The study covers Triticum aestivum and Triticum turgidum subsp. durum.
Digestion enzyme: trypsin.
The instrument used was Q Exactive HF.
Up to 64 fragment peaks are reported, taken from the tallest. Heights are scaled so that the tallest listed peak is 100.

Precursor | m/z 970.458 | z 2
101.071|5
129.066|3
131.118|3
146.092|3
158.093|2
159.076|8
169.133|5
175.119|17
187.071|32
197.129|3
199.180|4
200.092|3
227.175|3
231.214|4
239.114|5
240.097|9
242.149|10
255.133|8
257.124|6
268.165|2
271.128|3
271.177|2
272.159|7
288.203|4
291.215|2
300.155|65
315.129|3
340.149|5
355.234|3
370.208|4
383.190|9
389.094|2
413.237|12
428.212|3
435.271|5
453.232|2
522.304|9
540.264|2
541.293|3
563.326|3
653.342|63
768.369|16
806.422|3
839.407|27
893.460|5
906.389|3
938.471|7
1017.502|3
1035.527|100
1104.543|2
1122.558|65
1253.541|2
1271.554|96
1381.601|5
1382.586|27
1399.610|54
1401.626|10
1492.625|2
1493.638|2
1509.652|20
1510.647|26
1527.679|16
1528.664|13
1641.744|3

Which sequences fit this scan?
DALLQQC[+45.9877]SPVADMSFLR (0.99)

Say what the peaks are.
imm. Q: 101.071
y1-NH3: 158.093
a2: 159.076
internal PV-CO: 169.133
y1: 175.119
b2: 187.071
internal PV: 197.129
internal LL-CO: 199.180
internal LL: 227.175
internal LQ: 242.149
internal QQ: 257.124
internal PVA: 268.165
y2-NH3: 271.177
a3: 272.159
y2: 288.203
b3: 300.155
internal LLQ: 355.234
internal LQQ: 370.208
internal PVAD: 383.190
b4: 413.237
y3: 435.271
y4: 522.304
b5: 541.293
y5: 653.342
y6: 768.369
y7: 839.407
y8: 938.471
y9: 1035.527
y10-H2O: 1104.543
y10: 1122.558
y11-H2O: 1253.541
y11: 1271.554
y12-H2O: 1381.601
y12-NH3: 1382.586
y12: 1399.610
y13-H2O: 1509.652
y13-NH3: 1510.647
y13: 1527.679

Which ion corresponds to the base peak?
The peak at m/z 1035.527 comes from y9, that is, the last 9 residues (PVADMSFLR), charge 1+.

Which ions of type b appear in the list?
b2, b3, b4 and b5.

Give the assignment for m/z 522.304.
Peak at m/z 522.304, assigned y4: the last 4 residues (SFLR), charge 1+.

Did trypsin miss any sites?
It has none.